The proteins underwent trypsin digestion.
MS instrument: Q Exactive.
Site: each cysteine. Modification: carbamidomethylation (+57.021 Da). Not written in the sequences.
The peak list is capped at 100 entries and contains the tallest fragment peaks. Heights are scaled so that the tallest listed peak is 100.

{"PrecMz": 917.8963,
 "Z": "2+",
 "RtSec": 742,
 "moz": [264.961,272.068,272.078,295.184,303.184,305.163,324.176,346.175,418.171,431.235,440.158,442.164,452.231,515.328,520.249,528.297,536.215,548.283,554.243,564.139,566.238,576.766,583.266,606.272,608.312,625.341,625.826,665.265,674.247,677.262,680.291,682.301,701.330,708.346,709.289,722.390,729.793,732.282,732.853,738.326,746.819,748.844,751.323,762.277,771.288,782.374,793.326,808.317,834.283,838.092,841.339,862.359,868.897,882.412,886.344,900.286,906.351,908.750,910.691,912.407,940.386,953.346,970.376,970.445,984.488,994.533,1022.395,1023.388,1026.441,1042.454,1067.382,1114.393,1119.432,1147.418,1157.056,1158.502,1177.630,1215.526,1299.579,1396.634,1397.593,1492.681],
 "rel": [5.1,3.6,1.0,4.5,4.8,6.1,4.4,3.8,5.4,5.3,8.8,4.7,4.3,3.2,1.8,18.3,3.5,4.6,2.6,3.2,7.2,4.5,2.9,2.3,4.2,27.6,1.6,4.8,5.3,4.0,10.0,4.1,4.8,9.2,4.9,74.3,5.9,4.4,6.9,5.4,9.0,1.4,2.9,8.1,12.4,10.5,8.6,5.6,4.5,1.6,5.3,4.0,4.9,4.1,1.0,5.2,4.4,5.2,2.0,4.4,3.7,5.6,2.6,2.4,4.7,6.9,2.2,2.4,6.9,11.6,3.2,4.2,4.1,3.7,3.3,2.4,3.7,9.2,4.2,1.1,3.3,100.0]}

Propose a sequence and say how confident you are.
1. (-17.03)-QCAPPQQCCPPPQQR 99%

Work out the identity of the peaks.
272.068 → b2
431.235 → y3
440.158 → b4
528.297 → y4
548.283 → int PPPQQ
608.312 → y5-NH3
625.341 → y5
665.265 → b6
722.390 → y6
738.326 → y12-NH3²⁺
771.288 → int PPQQCC
782.374 → y13²⁺
793.326 → b7
882.412 → y7
953.346 → b8
1042.454 → y8
1492.681 → y12

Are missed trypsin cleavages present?
Count: 0.